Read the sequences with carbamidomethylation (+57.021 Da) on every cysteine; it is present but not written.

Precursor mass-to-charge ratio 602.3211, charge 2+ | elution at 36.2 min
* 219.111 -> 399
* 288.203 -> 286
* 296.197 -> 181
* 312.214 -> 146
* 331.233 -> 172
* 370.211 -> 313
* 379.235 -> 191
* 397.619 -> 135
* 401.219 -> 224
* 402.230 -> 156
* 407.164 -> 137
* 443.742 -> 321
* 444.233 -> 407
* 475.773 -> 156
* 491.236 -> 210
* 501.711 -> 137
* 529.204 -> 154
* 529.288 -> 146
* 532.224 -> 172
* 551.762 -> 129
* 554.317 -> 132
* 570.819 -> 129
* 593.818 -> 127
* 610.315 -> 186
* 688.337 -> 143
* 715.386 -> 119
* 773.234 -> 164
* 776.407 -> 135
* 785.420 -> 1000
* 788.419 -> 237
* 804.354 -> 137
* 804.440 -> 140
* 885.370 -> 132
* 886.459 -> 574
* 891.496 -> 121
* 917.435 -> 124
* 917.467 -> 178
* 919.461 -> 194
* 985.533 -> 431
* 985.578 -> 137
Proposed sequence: AFVTPEGVDLR (very likely)
Mods: none
Elemental formula: C54H86N14O17
Theoretical neutral mass: 1202.6295 Da
Precursor error: -1.6 ppm
Explained intensity: 39%
Cleavages seen: 4 of 10
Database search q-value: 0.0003
Species: Caulobacter vibrioides
Observed mass: 1202.628 Da
Residues whose order the peaks leave open: A1-F2, P5-D9, L10-R11
Identified fragments:
- b2, 219.111
- y2, 288.203
- b4-H2O, 401.219
- y8^2+, 443.742
- precursor-NH3^2+, 593.818
- y7, 785.420
- y8, 886.459
- y9, 985.533

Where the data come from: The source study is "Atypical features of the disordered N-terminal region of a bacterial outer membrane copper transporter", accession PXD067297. Biological source: Caulobacter vibrioides NA1000. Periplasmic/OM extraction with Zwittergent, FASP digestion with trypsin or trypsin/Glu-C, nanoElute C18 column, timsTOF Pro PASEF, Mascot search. Sample details: strain: NA1000; medium: PYE. The sample was digested using trypsin. Instrument for these spectra: timsTOF Pro.